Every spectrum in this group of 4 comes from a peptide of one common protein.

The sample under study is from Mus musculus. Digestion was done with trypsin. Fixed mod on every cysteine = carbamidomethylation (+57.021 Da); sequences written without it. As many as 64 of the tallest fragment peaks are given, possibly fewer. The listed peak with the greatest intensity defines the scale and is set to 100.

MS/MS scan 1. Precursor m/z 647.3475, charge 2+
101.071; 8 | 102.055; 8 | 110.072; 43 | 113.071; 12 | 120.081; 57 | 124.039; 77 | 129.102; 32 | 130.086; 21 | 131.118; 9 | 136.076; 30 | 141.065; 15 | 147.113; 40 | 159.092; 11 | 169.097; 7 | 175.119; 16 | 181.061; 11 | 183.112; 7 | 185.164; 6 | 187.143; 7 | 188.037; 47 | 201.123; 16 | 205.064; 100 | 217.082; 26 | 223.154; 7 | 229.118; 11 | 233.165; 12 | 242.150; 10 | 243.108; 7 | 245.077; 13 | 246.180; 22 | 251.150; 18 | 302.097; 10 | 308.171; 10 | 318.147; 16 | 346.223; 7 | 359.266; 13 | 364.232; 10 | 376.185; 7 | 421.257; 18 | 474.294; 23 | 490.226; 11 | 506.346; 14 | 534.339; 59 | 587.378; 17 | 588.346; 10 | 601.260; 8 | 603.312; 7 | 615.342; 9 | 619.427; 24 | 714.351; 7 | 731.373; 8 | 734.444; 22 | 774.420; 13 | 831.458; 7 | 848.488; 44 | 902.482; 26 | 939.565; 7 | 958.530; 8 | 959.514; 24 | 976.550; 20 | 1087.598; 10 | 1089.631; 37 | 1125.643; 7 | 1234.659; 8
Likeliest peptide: GM(+15.99)LQNFLDLVK
Probability: 0.99
Assigned peaks: 101.07 is imm(Q); 120.08 is imm(F); 129.10 is y1-18; 130.09 is y1-17; 141.07 is b2-64; 147.11 is y1; 205.06 is b2; 246.18 is y2; 318.15 is b3; 359.27 is y3; 376.19 is FLD internal; 474.29 is y4; 490.23 is NFLD internal; 587.38 is y5; 734.44 is y6; 831.46 is y7-17; 848.49 is y7; 958.53 is y8-18; 959.51 is y8-17; 976.55 is y8; 1089.63 is y9

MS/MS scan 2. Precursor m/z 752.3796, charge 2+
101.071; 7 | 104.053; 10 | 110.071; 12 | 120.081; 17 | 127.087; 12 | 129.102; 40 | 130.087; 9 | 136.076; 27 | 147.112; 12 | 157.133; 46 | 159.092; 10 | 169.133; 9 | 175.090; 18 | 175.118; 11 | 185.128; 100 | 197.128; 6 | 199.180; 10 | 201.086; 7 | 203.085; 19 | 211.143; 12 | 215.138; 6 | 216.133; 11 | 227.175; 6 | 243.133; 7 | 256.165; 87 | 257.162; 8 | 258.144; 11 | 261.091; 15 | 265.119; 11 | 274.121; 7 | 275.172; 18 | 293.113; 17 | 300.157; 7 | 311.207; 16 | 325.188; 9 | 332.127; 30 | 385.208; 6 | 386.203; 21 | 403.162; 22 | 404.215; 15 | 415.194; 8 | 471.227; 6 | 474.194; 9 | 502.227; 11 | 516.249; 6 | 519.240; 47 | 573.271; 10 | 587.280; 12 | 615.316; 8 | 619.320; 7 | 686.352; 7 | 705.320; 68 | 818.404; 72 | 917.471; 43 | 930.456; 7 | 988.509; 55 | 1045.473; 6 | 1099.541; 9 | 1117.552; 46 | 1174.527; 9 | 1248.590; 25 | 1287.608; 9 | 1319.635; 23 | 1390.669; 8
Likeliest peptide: LAAMEAVLWDEQK
Probability: 0.99
Assigned peaks: 101.07 is imm(Q); 104.05 is imm(M); 129.10 is y1-18; 130.09 is y1-17; 147.11 is y1; 157.13 is a2; 159.09 is imm(W); 175.09 is AM-28 internal; 185.13 is b2; 201.09 is EA internal; 203.09 is AM internal; 256.17 is b3; 257.16 is y2-18; 258.14 is y2-17; 261.09 is ME internal; 274.12 is AAM internal; 275.17 is y2; 300.16 is EAV internal; 332.13 is AME internal; 386.20 is y3-18; 403.16 is AAME internal; 404.22 is y3; 415.19 is LWD internal; 516.25 is b5; 519.24 is y4; 587.28 is b6; 686.35 is b7; 705.32 is y5; 818.40 is y6; 917.47 is y7; 988.51 is y8; 1099.54 is y9-18; 1117.55 is y9; 1248.59 is y10; 1319.64 is y11; 1390.67 is y12

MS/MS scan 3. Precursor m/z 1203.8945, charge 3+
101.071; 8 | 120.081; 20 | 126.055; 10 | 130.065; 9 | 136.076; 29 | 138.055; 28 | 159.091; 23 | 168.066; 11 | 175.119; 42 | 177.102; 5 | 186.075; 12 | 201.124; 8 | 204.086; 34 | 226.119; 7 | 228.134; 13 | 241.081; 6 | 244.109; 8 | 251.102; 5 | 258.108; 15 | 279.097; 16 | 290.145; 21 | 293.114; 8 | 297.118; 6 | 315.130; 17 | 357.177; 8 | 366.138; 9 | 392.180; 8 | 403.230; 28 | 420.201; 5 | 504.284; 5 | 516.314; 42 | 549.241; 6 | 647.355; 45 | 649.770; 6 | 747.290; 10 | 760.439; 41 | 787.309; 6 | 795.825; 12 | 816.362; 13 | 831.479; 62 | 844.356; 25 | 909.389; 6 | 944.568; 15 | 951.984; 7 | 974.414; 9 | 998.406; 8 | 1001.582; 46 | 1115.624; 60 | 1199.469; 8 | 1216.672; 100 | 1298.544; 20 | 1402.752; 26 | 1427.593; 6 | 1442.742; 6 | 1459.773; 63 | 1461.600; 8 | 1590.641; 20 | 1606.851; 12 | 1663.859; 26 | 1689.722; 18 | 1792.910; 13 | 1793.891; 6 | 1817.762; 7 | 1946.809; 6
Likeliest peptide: YDISNGGHPGGGGEYEVQEGFGWTNGLALMLLDR
Probability: 0.99
Assigned peaks: 101.07 is imm(Q); 120.08 is imm(F); 136.08 is imm(Y); 159.09 is imm(W); 175.12 is y1; 201.12 is IS internal; 228.13 is VQ internal; 244.11 is GW internal; 251.10 is a2; 258.11 is QE internal; 279.10 is b2; 290.15 is y2; 293.11 is EY internal; 297.12 is QEG-18 internal; 315.13 is QEG internal; 357.18 is EVQ internal; 392.18 is b3; 403.23 is y3; 516.31 is y4; 647.36 is y5; 649.77 is b14^2; 760.44 is y6; 787.31 is b16-17^2; 795.83 is b16^2; 816.36 is a8; 831.48 is y7; 844.36 is b8; 909.39 is b18^2; 944.57 is y8; 951.98 is y17-18^2; 1001.58 is y9; 1115.62 is y10; 1216.67 is y11; 1298.54 is b14; 1402.75 is y12; 1442.74 is y13-17; 1459.77 is y13; 1461.60 is b15; 1590.64 is b16; 1606.85 is y14; 1663.86 is y15; 1689.72 is b17; 1792.91 is y16; 1817.76 is b18; 1946.81 is b19

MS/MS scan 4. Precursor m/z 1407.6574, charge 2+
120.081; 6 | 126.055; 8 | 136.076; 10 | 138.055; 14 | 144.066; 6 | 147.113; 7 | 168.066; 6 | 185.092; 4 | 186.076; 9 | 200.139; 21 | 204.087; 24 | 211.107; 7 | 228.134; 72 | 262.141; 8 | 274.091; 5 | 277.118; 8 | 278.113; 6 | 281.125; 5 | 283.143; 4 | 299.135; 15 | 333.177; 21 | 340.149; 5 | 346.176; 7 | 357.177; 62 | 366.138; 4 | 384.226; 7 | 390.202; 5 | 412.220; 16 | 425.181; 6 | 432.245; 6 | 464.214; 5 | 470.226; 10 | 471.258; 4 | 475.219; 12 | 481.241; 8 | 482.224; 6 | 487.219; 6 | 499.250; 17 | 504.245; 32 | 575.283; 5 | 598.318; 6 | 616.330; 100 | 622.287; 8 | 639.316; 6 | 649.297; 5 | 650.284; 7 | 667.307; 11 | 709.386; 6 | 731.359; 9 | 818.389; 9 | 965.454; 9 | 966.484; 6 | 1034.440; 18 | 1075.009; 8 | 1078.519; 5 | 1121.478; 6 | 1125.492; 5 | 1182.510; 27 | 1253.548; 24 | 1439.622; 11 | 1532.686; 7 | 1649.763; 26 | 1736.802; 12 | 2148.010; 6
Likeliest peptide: NLEFYPSNLSPLWAGCFSDPSVADK
Probability: 0.99
Assigned peaks: 120.08 is imm(F); 136.08 is imm(Y); 147.11 is y1; 185.09 is PS internal; 200.14 is a2; 211.11 is b2-17; 228.13 is b2; 262.14 is y2; 277.12 is EF internal; 281.13 is PSN-18 internal; 299.14 is PSN internal; 333.18 is y3; 340.15 is b3-17; 357.18 is b3; 390.20 is LEF internal; 412.22 is PSNL internal; 432.25 is y4; 470.23 is PSVAD internal; 487.22 is b4-17; 499.25 is PSNLS internal; 504.25 is b4; 598.32 is y6-18; 616.33 is y6; 639.32 is a5; 649.30 is b5-18; 650.28 is b5-17; 667.31 is b5; 731.36 is y7; 818.39 is y8; 1078.52 is b9; 1125.49 is y10; 1182.51 is y11; 1253.55 is y12; 1439.62 is y13; 1649.76 is y15; 1736.80 is y16; 2148.01 is y20

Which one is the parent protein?
Trehalase (Treh, Q9JLT2).

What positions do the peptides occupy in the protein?
GMLQNFLDLVK (192-202), LAAMEAVLWDEQK (381-393), NLEFYPSNLSPLWAGCFSDPSVADK (407-431), YDISNGGHPGGGGEYEVQEGFGWTNGLALMLLDR (513-546).

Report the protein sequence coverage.
The protein has 576 residues and they cover 83 of them (14%).